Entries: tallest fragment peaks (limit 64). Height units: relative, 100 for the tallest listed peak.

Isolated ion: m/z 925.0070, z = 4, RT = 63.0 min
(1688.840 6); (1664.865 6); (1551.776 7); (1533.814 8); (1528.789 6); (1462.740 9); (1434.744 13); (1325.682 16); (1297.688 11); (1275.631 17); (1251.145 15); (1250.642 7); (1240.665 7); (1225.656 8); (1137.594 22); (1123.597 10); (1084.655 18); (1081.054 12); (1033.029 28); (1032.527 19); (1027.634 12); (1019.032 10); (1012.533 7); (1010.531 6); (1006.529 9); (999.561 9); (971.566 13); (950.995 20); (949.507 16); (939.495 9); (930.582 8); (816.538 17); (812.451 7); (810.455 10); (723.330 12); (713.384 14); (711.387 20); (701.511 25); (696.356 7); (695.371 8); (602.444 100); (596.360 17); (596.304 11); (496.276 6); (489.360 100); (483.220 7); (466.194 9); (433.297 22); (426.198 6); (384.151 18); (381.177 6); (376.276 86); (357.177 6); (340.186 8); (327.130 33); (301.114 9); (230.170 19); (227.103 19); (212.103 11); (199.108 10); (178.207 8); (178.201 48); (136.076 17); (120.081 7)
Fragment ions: y3 (602.444); y2 (489.360); y1 (376.276); PND internal (327.130); b19++ isotope (1033.029); y4 (701.511); b21++ (1137.594); b18++ (950.995); tag ion (230.170); PE internal (227.103); b19++ (1032.527); GPND internal (384.151); y8 (1084.655); imm. Y (136.076); y5 (816.538); b13 (1275.631); b9 (949.507); b23++ isotope (1251.145); b7 (713.384); y7 (1027.634); b20++ (1081.054); PN internal (212.103); b6-H2O (596.304); PE-CO internal (199.108); b10 (1006.529); b3 (301.114); y6 (930.582); IPE internal (340.186); b7-H2O (695.371); b7-NH3 (696.356); b5-H2O (483.220); b8 (812.451); b23++ (1250.642); PNDV internal (426.198); ENL internal (357.177)
Peptide: GENLSLVVHGPGDIRLENYPIPELGPNDVLLK(tmt) (0.99)
Modifications: a TMT 6/10/11-plex tag on K32
Monoisotopic mass: 3696.0090 Da
Matched intensity: 69%
Backbone bonds with an ion: 19 of 31
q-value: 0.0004
Protein's organism: Mus musculus

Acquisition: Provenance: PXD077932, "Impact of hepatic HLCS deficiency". Taxon: Mus musculus. Experimental condition: run type: fraction series; material: liver; genotype: Hlcs floxed; time: 24 h fasted; tmt mix: eGFP-injected control and iCre-injected Hlcs liver knockout; fraction: 2. Protease used: trypsin. The peptide ions were fragmented by HCD; the mass spectrometer was Orbitrap Fusion Lumos.